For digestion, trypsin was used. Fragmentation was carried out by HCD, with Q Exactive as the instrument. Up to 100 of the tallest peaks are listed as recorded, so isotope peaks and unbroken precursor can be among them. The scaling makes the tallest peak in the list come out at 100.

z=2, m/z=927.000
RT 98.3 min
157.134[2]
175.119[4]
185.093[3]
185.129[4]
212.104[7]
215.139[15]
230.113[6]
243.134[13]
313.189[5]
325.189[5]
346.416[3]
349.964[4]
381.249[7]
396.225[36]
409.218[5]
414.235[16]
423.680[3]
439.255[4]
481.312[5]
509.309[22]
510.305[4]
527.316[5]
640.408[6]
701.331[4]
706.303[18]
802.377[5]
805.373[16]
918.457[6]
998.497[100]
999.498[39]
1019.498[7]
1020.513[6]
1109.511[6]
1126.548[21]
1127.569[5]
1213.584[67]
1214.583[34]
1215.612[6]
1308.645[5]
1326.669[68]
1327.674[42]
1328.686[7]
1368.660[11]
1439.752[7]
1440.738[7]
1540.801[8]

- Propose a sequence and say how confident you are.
  ALQTILSQPVTYEAYR (99%)

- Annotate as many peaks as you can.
  y1 (175.119), y3 (409.218), y5 (701.331), y6 (802.377), y8 (998.497), y9 (1126.548), y10 (1213.584), y11 (1326.669), y12 (1439.752), y13 (1540.801), b2 (185.129), b3 (313.189), b4 (414.235), b5 (527.316), b6 (640.408), y11-18 (1308.645), b4-18 (396.225), b5-18 (509.309), a2 (157.134), internal QT-18 (212.104), internal TI (215.139), internal QT (230.113), internal QPV (325.189), y8 isotope (999.498), y10 isotope (1214.583), y11 isotope (1327.674), y11 2nd isotope (1328.686)
Probably mixed in: ELLESNFTLVGDDGTNK, charge 2, m/z 926.46; its peaks: b2 (243.134), y7 (706.303), y8 (805.373), y9 (918.457), y10 (1019.498)